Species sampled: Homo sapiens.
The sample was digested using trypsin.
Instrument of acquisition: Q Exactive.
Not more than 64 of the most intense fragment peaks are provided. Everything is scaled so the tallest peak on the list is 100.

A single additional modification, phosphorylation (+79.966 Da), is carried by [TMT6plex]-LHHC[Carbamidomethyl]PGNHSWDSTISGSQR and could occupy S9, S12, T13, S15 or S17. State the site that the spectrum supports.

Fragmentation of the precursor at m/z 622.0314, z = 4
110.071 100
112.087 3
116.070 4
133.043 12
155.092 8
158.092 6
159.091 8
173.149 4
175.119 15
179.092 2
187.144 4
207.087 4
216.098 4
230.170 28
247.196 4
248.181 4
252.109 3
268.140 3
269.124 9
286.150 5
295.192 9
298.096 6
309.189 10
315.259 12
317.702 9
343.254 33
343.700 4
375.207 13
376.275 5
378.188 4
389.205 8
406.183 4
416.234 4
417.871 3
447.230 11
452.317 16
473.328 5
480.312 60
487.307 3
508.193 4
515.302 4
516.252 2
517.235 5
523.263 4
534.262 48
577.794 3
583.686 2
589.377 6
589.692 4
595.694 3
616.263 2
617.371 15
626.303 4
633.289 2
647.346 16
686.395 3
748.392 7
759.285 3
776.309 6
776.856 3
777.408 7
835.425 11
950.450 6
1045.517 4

Putting the modification on S9 matches y8 at 835.425 and y9 at 950.450; putting it on S12 does not. The modification must be on S9, not on T13, to fit y7 at 748.392, y8 at 835.425 and y9 at 950.450. There is a fit between y5 at 534.262, y6 at 647.346 and y8 at 835.425 and S9, and none between y5 at 534.262, y6 at 647.346 and y8 at 835.425 and S15. The location is S9: [TMT6plex]-LHHC[Carbamidomethyl]PGNHS[Phospho]WDSTISGSQR.

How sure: almost certain, 99%
Peak annotations: 110.07 imm. H, 112.09 imm. R-NH3, 133.04 imm. C(cam), 158.09 y1-NH3, 159.09 imm. W, 175.12 y1, 216.10 int SQ, 230.17 tag ion, 252.11 int NH, 269.12 int PGN, 286.15 y2-NH3, 298.10 int HC[Carbamidomethyl], 309.19 b3²⁺, 315.26 a1, 343.25 b1, 389.21 b4²⁺, 406.18 int PGNH, 447.23 y4, 452.32 a2, 480.31 b2, 516.25 y5-H2O, 517.24 y5-NH3, 523.26 b7²⁺, 534.26 y5, 589.38 a3, 617.37 b3, 626.30 b9-H3PO4²⁺, 647.35 y6, 748.39 y7, 776.86 b11-H3PO4²⁺, 777.41 b4, 835.43 y8, 950.45 y9, 1045.52 b7